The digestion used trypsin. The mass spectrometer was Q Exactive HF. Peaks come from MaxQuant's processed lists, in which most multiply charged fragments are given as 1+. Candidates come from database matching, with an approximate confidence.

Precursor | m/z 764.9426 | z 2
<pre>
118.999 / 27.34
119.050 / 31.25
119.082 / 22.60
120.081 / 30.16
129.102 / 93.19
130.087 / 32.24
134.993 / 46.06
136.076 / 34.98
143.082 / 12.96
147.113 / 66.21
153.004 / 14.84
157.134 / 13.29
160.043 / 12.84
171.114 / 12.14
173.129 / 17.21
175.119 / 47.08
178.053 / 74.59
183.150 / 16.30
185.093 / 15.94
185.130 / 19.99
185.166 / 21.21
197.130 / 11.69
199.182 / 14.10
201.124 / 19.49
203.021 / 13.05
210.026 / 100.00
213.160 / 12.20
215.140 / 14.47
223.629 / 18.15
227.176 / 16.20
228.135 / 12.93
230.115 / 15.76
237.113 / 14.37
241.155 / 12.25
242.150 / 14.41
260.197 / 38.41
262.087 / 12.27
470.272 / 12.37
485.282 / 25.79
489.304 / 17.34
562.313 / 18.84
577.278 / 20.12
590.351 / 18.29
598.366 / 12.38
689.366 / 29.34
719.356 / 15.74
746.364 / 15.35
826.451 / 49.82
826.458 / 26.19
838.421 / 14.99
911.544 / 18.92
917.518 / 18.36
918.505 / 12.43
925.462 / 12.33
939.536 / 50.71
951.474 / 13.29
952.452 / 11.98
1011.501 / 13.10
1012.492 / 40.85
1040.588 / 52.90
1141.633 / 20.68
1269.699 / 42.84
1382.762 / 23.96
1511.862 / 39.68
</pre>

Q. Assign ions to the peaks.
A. 147.113 [y1 +K], 260.197 [y2 +L], 489.304 [y4 +TQ], 590.351 [y5 +T], 485.282 [b4], 598.366 [b5 +I], 826.451 [b7 +NN], 939.536 [b8 +I], 470.272 [b8++], 1040.588 [b9 +T], 1141.633 [b10 +T], 1269.699 [b11 +Q], 129.102 [y1-H2O], 130.087 [y1-NH3], 562.313 [b10-H2O++], 911.544 [a8]

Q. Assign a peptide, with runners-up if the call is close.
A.
#1 RQSLINNITTQLK, confident

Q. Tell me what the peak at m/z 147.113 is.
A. m/z: 147.113 | Ion: y1 | Description: the last residue (K), charge 1+

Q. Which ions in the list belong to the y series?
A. y1, y2, y4 and y5.

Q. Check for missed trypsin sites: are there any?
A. Cleavage did not occur after R1; the total is 1.

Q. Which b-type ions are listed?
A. b4, b5, b7, b8, b9, b10 and b11.